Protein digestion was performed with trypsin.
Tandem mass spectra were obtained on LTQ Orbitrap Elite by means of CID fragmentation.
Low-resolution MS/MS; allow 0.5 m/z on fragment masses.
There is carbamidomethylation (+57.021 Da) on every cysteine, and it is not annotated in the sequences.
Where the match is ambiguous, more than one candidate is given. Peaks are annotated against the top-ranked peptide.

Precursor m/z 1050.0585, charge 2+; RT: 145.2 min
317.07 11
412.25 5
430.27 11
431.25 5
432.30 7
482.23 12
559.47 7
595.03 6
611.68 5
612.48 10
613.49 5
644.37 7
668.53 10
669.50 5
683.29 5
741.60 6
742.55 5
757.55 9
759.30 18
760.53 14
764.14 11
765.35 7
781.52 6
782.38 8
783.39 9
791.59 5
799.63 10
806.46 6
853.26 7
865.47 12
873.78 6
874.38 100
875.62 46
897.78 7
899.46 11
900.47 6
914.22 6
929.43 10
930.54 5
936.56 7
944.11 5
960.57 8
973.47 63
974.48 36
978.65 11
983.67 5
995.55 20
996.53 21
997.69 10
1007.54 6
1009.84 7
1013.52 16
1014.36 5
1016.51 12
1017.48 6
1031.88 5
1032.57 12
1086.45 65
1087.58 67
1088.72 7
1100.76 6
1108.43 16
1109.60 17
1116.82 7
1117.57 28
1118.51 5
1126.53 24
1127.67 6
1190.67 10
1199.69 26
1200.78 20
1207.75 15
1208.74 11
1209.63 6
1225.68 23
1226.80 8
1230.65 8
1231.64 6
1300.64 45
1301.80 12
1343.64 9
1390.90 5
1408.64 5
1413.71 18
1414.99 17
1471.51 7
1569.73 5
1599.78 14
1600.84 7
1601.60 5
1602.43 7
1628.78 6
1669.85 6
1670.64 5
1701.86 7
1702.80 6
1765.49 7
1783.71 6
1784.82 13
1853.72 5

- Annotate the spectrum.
  y3 at 317.07, y4-H2O at 412.25, y4 at 430.27, b5-H2O at 482.23, y7 at 759.30, b8-NH3 at 782.38, y8 at 874.38, y9 at 973.47, y9 isotope at 974.48, b10-H2O at 995.55, b10-NH3 at 996.53, b10-NH3 isotope at 997.69, b10 at 1013.52, b10 isotope at 1014.36, y10 at 1086.45, b11-NH3 at 1109.60, b11 at 1126.53, b11 isotope at 1127.67, y11 at 1199.69, y11 isotope at 1200.78, b12 at 1225.68, b12 isotope at 1226.80, y12 at 1300.64, y12 isotope at 1301.80, y13 at 1413.71, y15 at 1599.78, y15 isotope at 1600.84, b16 at 1669.85

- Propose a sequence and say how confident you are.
  VNGQTGELTLLVDEAELAAR
Estimated confidence: 0.99

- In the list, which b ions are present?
  b10, b11, b12 and b16.

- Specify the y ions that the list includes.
  y3, y4, y7, y8, y9, y10, y11, y12, y13 and y15.

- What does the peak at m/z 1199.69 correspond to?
  The ion y11 accounts for m/z 1199.69: the last 11 residues (LLVDEAELAAR), charge 1+.

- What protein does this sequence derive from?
  Phosphogluconate dehydratase (edd, P0ADF7), residues 546 to 565.